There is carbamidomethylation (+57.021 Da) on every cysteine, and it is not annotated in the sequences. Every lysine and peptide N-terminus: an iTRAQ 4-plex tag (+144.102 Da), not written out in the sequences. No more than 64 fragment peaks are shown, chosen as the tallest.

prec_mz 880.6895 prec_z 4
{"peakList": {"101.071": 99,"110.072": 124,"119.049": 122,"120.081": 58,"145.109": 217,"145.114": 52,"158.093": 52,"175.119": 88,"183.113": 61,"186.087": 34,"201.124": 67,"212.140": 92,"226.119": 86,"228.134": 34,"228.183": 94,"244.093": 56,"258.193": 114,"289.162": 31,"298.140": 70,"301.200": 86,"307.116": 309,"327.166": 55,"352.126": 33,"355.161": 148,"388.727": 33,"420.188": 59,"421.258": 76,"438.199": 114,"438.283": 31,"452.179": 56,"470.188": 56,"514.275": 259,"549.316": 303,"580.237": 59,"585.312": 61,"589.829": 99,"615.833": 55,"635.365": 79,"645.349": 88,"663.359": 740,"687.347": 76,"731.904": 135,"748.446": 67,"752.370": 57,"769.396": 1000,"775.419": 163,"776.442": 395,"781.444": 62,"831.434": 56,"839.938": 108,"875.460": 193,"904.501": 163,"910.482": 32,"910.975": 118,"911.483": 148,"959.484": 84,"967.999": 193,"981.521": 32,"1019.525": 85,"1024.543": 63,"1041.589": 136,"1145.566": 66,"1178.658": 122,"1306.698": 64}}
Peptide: IYQNIQDGS(+79.97)LDLNAAESGVQHKPSAPQGGR via the M+1 peak [90%]
Modifications: phosphorylation on S9
Share of listed intensity explained: 76%
Bonds covered: 22 of 29
Measured neutral mass: 3518.729 Da (M+1 peak)
Explained peaks: 769.40 y8, 663.36 b4, 776.44 b5, 549.32 b3, 514.28 y5, 145.11 whole tag, 968.00 y18++, 875.46 y16++, 775.42 y14++, 904.50 b6, 911.48 y17++ isotope, 1041.59 y9, 731.90 y13++, 110.07 Imm-H, 1178.66 y10, 910.98 y17++, 258.19 b1, 839.94 y15++, 589.83 y10++, 101.07 Imm-Q, 175.12 y1, 645.35 b4-H2O, 226.12 PQ internal, 1019.53 b7, 959.48 y18-NH3++, 635.37 a4, 421.26 b2, 748.45 a5, 1145.57 b9-H3PO4, 1306.70 y11, 1024.54 y19++, 585.31 y6, 752.37 y8-NH3, 244.09 QD internal, 831.43 y15-NH3++, 158.09 y1-NH3, 228.13 NI internal, 186.09 NA internal, 289.16 y3

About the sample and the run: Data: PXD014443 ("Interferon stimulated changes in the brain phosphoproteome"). The sample was obtained from Mus musculus. Urea/thiourea lysis, reduction/alkylation, trypsin digestion, 4-plex iTRAQ labelling, phosphopeptide enrichment into single, multi and non-phosphorylated pools, offline HILIC fractionation (10 fractions), DDA on Q Exactive Plus. Recorded for this sample: material: primary astrocytes; extract: singly phosphorylated peptides; fraction: 2. Digestion of the proteins employed trypsin.